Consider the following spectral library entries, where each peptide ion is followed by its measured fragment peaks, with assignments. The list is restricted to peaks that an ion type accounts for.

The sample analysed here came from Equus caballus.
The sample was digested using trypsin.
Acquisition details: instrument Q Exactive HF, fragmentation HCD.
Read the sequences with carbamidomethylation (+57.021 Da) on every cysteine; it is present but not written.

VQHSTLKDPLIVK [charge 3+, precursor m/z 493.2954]
(183.149,207)(internal PL-CO)  (200.140,70)(a2)  (207.087,84)(internal HS-H2O)  (211.107,250)(b2-NH3)  (211.145,358)(internal PL)  (225.098,217)(internal HS)  (228.132,282)(b2)  (246.181,619)(y2)  (285.204,216)(y5++)  (324.229,306)(internal PLI)
(359.265,203)(y3)  (365.193,244)(b3)  (423.296,110)(internal PLIV)  (446.239,65)(b8-H2O++)  (452.224,71)(b4)  (454.269,145)(internal LKDP)  (455.245,178)(b8++)  (472.351,88)(y4)  (503.777,71)(b9++)  (535.265,186)(b5-H2O)
(553.275,79)(b5)  (557.354,108)(y10++)  (560.311,168)(b10++)  (569.404,999)(y5)  (616.870,196)(y11-H2O++)  (617.362,148)(y11-NH3++)  (625.878,450)(y11++)  (648.345,143)(b6-H2O)  (680.901,183)(y12-H2O++)  (681.397,283)(y12-NH3++)
(684.433,298)(y6)  (689.909,80)(y12++)  (812.519,163)(y7)  (909.479,120)(b8)  (925.608,87)(y8)  (1026.657,95)(y9)  (1113.695,117)(y10)  (1119.620,75)(b10)
Chance of being right: 99%

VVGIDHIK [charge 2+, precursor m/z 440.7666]
(110.071,250)(H immonium)  (129.103,146)(y1-H2O)  (130.086,110)(y1-NH3)  (147.113,181)(y1)  (171.149,994)(a2)  (199.145,175)(b2)  (256.166,51)(b3)  (260.197,73)(y2)  (366.178,38)(internal IDH)  (391.233,90)(y7++)
(397.256,110)(y3)  (423.197,221)(internal GIDH)  (512.287,107)(y4)  (607.355,38)(y5-H2O)  (664.381,71)(y6-H2O)  (682.388,999)(y6)  (781.461,219)(y7)
Chance of being right: 99%

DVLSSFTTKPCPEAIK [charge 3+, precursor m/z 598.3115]
(173.130,61)(internal LS-CO)  (187.108,999)(a2)  (201.124,66)(internal LS)  (215.103,418)(b2)  (260.198,56)(y2)  (557.333,88)(y5)  (668.304,97)(internal PCPEAI)  (689.854,148)(y12++)  (724.371,79)(y13-H2O++)  (733.366,347)(y13++)
(789.913,281)(y14++)  (814.415,384)(y7)  (942.512,108)(y8)  (1043.564,78)(y9)  (1144.594,68)(y10)
Chance of being right: 99%

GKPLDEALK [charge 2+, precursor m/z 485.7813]
(102.055,80)(E immonium)  (129.102,999)(y1-H2O)  (130.086,227)(y1-NH3)  (147.113,439)(y1)  (169.097,42)(b2-NH3)  (186.124,208)(b2)  (260.196,139)(y2)  (312.156,97)(b6-NH3++)  (331.233,38)(y3)  (393.223,315)(y7++)
(460.277,41)(y4)  (575.303,86)(y5)  (640.328,35)(b6)  (688.385,63)(y6)  (767.427,23)(y7-H2O)  (785.439,646)(y7)
Chance of being right: 99%

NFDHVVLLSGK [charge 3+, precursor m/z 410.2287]
(129.102,397)(y1-H2O)  (130.086,168)(y1-NH3)  (147.113,399)(y1)  (186.125,86)(y2-H2O)  (204.135,370)(y2)  (234.123,146)(a2)  (291.166,999)(y3)  (352.163,69)(internal DHV)  (386.237,100)(y4-H2O)  (400.161,57)(internal FDH)
(404.251,665)(y4)  (426.768,206)(y8++)  (484.285,180)(y9++)  (514.203,107)(b4)  (517.339,390)(y5)  (557.819,80)(y10++)  (595.268,126)(b5-H2O)  (613.274,108)(b5)  (616.403,190)(y6)  (695.322,64)(b6-NH3)
(712.346,56)(b6)  (715.476,131)(y7)
Chance of being right: 99%